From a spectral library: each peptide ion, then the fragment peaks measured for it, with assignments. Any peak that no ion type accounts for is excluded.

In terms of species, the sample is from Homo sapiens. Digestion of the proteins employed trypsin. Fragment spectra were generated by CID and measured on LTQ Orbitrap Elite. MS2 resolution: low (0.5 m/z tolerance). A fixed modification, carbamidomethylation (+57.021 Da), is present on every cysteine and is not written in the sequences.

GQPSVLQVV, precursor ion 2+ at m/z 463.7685
169.20,68 [b2-17] 186.09,381 [b2] 217.22,211 [y2] 266.17,239 [b3-17] 327.20,71 [y3-18] 328.21,114 [y3-17] 345.38,195 [y3] 469.33,55 [b5]
557.48,106 [y5] 582.26,999 [b6] 710.39,986 [b7] 741.53,270 [y7] 792.38,82 [b8-17] 809.54,288 [b8]
Confidence: 99%